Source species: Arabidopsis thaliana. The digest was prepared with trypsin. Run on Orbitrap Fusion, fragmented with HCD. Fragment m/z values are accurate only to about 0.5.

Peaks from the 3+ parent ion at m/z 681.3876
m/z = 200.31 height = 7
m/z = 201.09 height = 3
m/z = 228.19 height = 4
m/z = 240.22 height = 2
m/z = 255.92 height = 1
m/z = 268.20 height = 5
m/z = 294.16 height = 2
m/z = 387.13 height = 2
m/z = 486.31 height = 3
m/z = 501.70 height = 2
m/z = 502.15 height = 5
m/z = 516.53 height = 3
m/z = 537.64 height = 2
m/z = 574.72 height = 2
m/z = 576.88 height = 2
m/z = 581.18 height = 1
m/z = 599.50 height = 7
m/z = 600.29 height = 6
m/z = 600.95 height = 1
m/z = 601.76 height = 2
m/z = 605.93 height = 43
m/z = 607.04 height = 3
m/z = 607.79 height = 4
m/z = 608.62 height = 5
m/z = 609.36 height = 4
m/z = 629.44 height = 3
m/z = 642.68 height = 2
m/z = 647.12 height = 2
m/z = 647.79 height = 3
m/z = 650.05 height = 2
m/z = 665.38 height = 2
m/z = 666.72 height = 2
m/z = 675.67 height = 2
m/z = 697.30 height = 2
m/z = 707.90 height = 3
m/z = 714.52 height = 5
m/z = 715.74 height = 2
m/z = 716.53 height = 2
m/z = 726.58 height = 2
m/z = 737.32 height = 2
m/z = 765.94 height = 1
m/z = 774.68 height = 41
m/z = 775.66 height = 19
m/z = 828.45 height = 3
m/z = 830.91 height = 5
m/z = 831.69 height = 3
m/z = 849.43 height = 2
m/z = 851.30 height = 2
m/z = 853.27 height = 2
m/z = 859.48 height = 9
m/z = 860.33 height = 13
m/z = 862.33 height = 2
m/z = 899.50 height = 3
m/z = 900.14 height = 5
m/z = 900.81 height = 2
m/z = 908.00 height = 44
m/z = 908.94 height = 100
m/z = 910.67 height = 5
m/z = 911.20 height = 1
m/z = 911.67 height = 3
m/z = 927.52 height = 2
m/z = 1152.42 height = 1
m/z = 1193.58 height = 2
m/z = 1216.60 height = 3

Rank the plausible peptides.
{"NLPGLPTRHENVDIVVIR": "99%"}

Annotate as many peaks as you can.
486.31  y4
599.50  y5
714.52  y6
774.68  y13(2+)
859.48  y15(2+)
908.00  y16(2+)
605.93  y16(3+)
228.19  b2
828.45  b15(2+)
910.67  y8-17
200.31  a2

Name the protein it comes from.
Isocitrate dehydrogenase [NAD] regulatory subunit 1, mitochondrial (IDH1, Q8LFC0), residues 130 to 147; it is shared, with other genes numbering 1.

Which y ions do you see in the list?
y4, y5, y6, y13, y15 and y16.